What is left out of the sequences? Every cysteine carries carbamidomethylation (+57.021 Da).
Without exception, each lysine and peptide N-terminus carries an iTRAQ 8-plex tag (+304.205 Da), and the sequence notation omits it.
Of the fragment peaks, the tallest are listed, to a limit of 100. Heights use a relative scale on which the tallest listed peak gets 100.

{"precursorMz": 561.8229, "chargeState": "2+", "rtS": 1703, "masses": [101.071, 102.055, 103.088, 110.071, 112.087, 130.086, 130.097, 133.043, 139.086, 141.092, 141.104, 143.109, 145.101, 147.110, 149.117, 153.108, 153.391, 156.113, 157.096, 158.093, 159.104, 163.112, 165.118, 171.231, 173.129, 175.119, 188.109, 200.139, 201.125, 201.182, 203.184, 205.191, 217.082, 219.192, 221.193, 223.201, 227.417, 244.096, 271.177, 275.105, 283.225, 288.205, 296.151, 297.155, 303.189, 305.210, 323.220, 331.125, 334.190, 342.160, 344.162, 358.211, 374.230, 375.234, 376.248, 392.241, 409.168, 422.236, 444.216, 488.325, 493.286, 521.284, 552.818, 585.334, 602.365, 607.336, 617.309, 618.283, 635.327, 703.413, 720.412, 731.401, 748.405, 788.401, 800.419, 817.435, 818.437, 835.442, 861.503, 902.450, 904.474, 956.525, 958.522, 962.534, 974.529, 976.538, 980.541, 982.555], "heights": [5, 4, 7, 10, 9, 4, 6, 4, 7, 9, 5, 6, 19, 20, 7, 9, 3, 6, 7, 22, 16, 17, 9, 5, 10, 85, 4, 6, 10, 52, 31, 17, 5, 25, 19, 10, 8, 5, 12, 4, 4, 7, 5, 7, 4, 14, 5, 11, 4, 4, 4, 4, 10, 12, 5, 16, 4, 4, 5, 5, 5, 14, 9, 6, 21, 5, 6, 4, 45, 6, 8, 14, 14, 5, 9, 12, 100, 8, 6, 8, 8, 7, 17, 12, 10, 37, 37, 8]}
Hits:
1) SENLSLR (likely, 80%)
2) SENISLR (long shot, 20%)
These differ only by I and L, which have the same mass.
Ion assignments for the first candidate: 175.119 y1; 288.205 y2; 375.234 y3; 488.325 y4; 602.365 y5; 731.401 y6; 392.241 b1; 521.284 b2; 635.327 b3; 748.405 b4; 835.442 b5; 158.093 y1-17; 271.177 y2-17; 358.211 y3-17; 585.334 y5-17; 617.309 b3-18; 817.435 b5-18; 493.286 a2; 607.336 a3; 720.412 a4; 552.818 p-18^2; 102.055 imm E; 112.087 imm R-17; 305.210 whole tag

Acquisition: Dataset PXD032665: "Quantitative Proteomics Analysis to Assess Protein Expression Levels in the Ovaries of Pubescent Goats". This sample is of Capra hircus origin. Sample details: strain: Anhui white goat; material: ovary; itraq mix: prepubertal and pubertal ovaries. Protease for the digest: trypsin. Instrument of acquisition: Q Exactive HF.